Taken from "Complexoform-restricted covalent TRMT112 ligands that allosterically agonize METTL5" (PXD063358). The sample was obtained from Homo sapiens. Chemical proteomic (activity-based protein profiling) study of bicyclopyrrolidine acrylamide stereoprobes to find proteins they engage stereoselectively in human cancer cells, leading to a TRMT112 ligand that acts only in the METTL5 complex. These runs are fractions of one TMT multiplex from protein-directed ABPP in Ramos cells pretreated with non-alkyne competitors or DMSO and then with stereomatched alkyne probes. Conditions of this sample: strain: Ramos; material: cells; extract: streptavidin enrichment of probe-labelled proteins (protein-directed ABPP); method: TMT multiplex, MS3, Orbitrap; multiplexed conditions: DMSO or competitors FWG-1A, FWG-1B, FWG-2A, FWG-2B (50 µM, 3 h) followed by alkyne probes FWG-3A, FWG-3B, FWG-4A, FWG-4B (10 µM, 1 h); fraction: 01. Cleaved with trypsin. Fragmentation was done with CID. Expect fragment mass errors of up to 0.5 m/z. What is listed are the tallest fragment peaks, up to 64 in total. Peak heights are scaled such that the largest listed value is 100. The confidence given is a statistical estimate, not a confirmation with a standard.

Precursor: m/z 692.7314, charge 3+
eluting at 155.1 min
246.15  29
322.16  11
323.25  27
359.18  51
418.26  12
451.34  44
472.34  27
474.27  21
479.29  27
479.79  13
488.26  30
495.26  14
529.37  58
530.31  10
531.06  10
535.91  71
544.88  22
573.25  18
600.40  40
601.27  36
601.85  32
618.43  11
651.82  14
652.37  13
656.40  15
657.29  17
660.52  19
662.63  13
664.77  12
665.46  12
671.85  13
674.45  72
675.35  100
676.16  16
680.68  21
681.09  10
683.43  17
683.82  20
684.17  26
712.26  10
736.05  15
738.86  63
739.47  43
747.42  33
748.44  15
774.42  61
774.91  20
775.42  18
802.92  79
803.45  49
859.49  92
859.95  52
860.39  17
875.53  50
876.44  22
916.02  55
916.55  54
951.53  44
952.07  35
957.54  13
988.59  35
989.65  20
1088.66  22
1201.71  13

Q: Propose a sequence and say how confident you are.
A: [+304.2071]-IAEGVNSLLQM[+15.9949]AGLLAR
Posterior probability: 99%

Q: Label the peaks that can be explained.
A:
- 246.15: y2
- 359.18: y3
- 418.26: b1
- 472.34: y4
- 495.26: y9++
- 529.37: y5
- 530.31: y5 13C
- 535.91: b8-H2O++
- 544.88: b8++
- 600.40: y6
- 601.85: b9++
- 618.43: b3
- 651.82: y12++
- 656.40: b10-H2O++
- 665.46: b10++
- 675.35: b4
- 676.16: b4 13C
- 738.86: b11++
- 747.42: y7
- 748.44: y7 13C
- 774.91: b12++
- 802.92: b13++
- 859.49: b14++
- 875.53: y8
- 876.44: y8 13C
- 916.02: b15++
- 951.53: b16++
- 957.54: b7-H2O
- 988.59: y9
- 989.65: y9 13C
- 1088.66: b8
- 1201.71: b9

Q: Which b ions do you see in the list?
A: b1, b3, b4, b8, b9, b10, b11, b12, b13, b14, b15 and b16.

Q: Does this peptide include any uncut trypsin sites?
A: Zero missed sites.

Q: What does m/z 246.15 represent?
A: The identity of the m/z 246.15 peak is y2: the last 2 residues (AR), charge 1+.

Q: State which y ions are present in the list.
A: y2, y3, y4, y5, y6, y7, y8, y9 and y12.